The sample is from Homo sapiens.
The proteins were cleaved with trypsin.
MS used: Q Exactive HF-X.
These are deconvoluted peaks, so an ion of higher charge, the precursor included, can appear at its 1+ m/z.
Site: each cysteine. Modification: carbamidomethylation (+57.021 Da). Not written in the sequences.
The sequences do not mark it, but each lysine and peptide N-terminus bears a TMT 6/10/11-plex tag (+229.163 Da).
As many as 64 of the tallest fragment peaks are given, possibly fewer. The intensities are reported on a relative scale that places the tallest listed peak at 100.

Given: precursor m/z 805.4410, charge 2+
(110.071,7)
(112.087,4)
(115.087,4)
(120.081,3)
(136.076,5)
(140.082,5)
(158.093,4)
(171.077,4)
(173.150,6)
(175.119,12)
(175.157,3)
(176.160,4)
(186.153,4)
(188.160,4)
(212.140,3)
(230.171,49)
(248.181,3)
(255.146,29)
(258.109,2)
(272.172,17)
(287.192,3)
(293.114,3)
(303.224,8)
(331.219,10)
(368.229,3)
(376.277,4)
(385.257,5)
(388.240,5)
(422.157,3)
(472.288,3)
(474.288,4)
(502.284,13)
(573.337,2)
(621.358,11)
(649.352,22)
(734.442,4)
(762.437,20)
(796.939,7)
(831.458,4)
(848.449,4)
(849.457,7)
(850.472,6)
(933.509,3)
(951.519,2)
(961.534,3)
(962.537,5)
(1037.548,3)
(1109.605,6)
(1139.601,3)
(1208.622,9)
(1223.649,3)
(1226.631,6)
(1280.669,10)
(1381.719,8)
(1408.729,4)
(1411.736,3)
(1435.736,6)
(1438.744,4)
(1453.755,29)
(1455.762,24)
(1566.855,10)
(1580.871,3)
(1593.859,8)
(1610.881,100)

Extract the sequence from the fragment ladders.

Converting the precursor at m/z 805.4410 (2+) to neutral mass gives 1608.867 Da.

y ladder as read from the C-terminus, with water plus a proton (19.018) as the base:
y1 175.119: +156.101 = R
y2 272.172: +97.053 = P
y3 385.257: +113.085 = L/I
y4 472.288: +87.031 = S
y5 573.337: +101.049 = T
y(n) 848.449: +275.112 = a gap that fits F + Q, or M(+15.99) + Q (order open)
y(n) 961.534: +113.085 = L/I
Whole peptide (MH+) minus the last y ion: 648.34 = residues not identified by this step

b series | from N-terminus | start H+ (1.007):
b1 331.219: +330.212 = T with the terminal +229.16
b2 388.240: +57.021 = G
b3 502.284: +114.044 = N
b4 649.352: +147.068 = F
b5 762.437: +113.085 = L/I
b(n) 1037.548: +275.111 = a gap that fits F + Q, or M(+15.99) + Q (order open)

Reading, N- to C-terminus: TGNFL(275.111 Da)TSLPR (unresolved stretches are given as masses). Read L as L or I.

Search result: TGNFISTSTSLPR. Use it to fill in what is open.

275.111 Da is STS, whose residues add up to 275.112.
The peptide's calculated mass is 1608.867 Da.

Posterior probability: 99%
Peak annotations: immonium R-NH3 = 112.087 | immonium F = 120.081 | y1-NH3+ = 158.093 | y1+ = 175.119 | intact tag = 230.171 | y2-NH3+ = 255.146 | y2+ = 272.172 | a1+ = 303.224 | b1+ = 331.219 | y3-NH3+ = 368.229 | y3+ = 385.257 | b2+ = 388.240 | y4+ = 472.288 | a3+ = 474.288 | b3+ = 502.284 | y5+ = 573.337 | a4+ = 621.358 | b4+ = 649.352 | a5+ = 734.442 | b5+ = 762.437 | b6-H2O+ = 831.458 | y8+ = 848.449 | y9+ = 961.534 | b8+ = 1037.548